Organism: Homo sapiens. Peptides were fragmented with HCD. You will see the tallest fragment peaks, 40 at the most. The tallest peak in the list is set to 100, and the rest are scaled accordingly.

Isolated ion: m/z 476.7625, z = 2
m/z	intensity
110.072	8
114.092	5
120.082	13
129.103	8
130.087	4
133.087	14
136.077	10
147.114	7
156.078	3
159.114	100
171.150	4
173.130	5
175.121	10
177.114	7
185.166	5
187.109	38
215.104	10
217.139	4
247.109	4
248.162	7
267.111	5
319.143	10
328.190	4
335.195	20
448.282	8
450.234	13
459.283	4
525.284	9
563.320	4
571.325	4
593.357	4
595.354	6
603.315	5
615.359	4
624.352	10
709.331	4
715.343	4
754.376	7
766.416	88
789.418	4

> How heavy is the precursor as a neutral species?
951.510 Da; that is (m/z − 1.00728) times 2.

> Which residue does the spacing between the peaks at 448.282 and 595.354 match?
Spacing 147.072 -> phenylalanine (F), residue mass 147.068.

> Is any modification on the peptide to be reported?
No modifications to list.

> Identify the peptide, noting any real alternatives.
- SVGNFISTK (confidence 99%)

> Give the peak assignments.
mz,ion
120.082,F immonium
129.103,y1-H2O
130.087,y1-NH3
147.114,y1
159.114,a2
187.109,b2
248.162,y2
319.143,internal GNF
335.195,y3
448.282,y4
595.354,y5
766.416,y7